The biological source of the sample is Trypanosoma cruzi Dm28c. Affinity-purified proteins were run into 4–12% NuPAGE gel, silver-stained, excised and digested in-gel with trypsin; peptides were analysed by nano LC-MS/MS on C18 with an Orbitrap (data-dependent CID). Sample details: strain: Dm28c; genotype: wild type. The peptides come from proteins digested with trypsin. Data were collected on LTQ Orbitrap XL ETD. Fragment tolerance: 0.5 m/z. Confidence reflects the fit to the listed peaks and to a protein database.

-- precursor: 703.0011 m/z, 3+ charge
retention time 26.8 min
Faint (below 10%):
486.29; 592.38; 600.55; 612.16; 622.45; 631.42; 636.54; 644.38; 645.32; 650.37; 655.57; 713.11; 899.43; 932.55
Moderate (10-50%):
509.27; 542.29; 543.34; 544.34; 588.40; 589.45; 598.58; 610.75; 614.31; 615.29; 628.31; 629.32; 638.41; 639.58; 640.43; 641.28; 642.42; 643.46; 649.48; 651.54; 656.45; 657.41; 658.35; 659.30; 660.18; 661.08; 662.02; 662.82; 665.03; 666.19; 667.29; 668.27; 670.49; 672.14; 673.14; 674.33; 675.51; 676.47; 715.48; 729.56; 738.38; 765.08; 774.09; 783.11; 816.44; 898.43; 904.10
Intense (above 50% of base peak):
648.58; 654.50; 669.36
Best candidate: GAPQTSSSGGSTTATTTAGNAGPK
Confidence: 90%
Modifications: none | Calculated monoisotopic mass: 2105.9825 Da | Backbone bonds with an ion: 9 of 23 | Measured neutral mass: 2105.981 Da
Fragment matches:
y(6) 543.34
y(7) 614.31
y(14)^2 639.58
b(21)^2 904.10
y(8) 715.48
b(7) 629.32
y(7) iso1 615.29
y(6) iso1 544.34
b(6) 542.29
y(9) 816.44
b(22)^2 or y(21)-H2O^2 932.55
y(5) 486.29